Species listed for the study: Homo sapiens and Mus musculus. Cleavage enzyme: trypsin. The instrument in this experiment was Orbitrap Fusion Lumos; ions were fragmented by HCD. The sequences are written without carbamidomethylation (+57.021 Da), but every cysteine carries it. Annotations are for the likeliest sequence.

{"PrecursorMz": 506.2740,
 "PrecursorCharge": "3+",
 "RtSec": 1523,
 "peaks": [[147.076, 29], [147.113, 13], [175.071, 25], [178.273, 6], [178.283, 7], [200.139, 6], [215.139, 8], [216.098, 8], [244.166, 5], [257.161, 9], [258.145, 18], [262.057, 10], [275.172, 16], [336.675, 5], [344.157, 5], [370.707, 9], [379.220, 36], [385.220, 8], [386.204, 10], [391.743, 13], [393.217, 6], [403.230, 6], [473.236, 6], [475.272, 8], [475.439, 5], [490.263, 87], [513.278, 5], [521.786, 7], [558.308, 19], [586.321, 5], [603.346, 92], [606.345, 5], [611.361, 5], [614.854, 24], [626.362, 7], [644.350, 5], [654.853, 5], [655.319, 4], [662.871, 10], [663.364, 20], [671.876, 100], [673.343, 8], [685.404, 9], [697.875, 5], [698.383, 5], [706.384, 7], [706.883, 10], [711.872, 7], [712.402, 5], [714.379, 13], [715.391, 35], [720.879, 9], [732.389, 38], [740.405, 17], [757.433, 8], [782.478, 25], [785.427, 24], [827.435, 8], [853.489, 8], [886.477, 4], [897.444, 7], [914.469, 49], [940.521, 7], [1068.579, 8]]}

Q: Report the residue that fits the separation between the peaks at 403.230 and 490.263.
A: Taking the difference yields 87.033, in agreement with serine (S), residue mass 87.032.

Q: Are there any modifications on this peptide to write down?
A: The answer is no.

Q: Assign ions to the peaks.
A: 147.113: y1, 275.172: y2, 403.230: y3, 490.263: y4, 603.346: y5, 732.389: y6, 614.854: y10++, 671.876: y11++, 715.391: y12++, 175.071: b2, 336.675: b6++, 785.427: b7, 393.217: b7++, 914.469: b8, 257.161: y2-H2O, 258.145: y2-NH3, 385.220: y3-H2O, 386.204: y3-NH3, 473.236: y4-NH3, 586.321: y5-NH3, 714.379: y6-H2O, 606.345: y10-NH3++, 662.871: y11-H2O++, 663.364: y11-NH3++, 706.384: y12-H2O++, 706.883: y12-NH3++, 655.319: b6-NH3, 897.444: b8-NH3, 147.076: a2, 757.433: a7, 886.477: a8, 216.098: int(SQ), 344.157: int(SQQ), 513.278: int(RNLE)

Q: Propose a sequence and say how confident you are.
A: SSNLRNLEISQQK [secure]